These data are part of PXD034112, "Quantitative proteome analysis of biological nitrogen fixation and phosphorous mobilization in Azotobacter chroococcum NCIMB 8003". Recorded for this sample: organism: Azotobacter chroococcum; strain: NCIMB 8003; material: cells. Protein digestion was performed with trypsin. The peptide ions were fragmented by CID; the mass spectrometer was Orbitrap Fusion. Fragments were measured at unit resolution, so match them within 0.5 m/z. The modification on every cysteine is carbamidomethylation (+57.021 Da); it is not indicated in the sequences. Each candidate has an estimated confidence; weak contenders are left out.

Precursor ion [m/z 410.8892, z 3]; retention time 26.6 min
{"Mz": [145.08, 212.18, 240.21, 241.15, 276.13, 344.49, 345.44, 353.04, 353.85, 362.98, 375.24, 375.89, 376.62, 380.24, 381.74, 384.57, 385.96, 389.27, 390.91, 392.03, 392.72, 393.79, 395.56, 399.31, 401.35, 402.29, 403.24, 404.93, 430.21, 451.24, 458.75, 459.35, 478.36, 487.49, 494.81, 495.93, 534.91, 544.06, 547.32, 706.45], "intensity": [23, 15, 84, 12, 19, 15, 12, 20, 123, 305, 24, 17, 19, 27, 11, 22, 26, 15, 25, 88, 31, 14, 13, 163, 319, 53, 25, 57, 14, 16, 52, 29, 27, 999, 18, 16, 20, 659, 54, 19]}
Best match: GSLGDGRHYLR
P(correct): 98%
Elemental formula: C52H83N19O16
Theoretical neutral mass: 1229.6265 Da
Neutral mass: 1229.646 Da
Labelled peaks:
- 145.08: b2
- 240.21: b3-18
- 362.98: y9^3
- 390.91: b8^2
- 392.03: y10^3
- 401.35: y6^2
- 404.93: precursor-18^3
- 458.75: y7^2
- 478.36: y8-18^2
- 487.49: y8^2
- 544.06: y9^2